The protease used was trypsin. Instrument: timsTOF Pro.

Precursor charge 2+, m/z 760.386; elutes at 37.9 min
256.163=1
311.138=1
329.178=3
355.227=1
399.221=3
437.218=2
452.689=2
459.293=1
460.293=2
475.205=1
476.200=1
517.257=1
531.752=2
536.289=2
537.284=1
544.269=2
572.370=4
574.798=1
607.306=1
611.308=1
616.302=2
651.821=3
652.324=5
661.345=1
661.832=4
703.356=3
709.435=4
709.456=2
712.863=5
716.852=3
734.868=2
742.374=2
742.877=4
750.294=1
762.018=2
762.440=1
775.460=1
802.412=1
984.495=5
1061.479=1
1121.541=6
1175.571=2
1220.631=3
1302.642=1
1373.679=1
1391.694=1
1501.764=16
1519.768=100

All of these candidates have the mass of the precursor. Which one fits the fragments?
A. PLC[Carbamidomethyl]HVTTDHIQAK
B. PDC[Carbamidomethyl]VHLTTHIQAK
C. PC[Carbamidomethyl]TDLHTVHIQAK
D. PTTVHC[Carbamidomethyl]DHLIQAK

D, that is, PTTVHC[Carbamidomethyl]DHLIQAK. Matches (b and y ions) = 6 for A, 5 for B, 5 for C and 14 for D.

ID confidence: near certain, 99%
Peaks accounted for:
precursor: 1519.768
y9: 1121.541
y8: 984.495
y11-H2O(2+): 652.324
y6: 709.435
y5: 572.370
b4: 399.221
y3-NH3: 329.178
y12-NH3(2+): 703.356
b11(2+): 651.821
y10: 1220.631
b5: 536.289
b12: 1373.679
y11(2+): 661.345
b11: 1302.642
y4: 459.293
b9: 1061.479
y6(2+): 355.227